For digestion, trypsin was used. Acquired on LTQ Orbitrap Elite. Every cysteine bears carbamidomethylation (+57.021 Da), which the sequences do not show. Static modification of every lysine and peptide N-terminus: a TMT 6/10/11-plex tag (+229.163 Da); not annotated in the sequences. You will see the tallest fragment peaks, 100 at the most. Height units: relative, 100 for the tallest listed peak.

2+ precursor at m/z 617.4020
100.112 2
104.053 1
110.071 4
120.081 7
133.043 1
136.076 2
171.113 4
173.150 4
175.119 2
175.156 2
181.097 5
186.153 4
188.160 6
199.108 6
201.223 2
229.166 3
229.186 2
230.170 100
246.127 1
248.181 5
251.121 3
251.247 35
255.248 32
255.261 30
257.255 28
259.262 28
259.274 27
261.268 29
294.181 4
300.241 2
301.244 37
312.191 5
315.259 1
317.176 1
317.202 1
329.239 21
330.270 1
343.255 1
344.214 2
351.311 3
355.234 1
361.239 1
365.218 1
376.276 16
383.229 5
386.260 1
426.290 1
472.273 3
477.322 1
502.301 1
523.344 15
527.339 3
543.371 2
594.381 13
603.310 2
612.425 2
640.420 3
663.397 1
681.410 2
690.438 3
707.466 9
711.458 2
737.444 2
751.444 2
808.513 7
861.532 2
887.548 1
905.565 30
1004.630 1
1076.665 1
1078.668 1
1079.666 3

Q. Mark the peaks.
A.
y_1 +K: 376.276
y_2 +F: 523.344
y_3 +A: 594.381
y_4 +L: 707.466
y_5 +T: 808.513
y_6 +P: 905.565
b_1 +V: 329.239
b_2 +P: 426.290
b_3 +T: 527.339
b_4 +L: 640.420
b_5 +A: 711.458
y_4-NH3: 690.438
y_6-H2O: 887.548
a_1: 301.244
a_4: 612.425
internal PTL-H2O: 294.181
internal PTL: 312.191
internal PTLA: 383.229
imm F: 120.081
cleaved tag: 230.170

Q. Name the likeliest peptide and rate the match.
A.
* VPTLAFK: 0.99

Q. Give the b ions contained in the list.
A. b1, b2, b3, b4 and b5.

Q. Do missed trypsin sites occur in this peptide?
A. The peptide contains none.

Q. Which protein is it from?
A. Transgelin (MGAL_10B074503, A0A8B6CWL2), residues 82 to 88.

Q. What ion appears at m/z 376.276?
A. The annotation at m/z 376.276 is y_1, which stands for the last residue (K), charge 1+.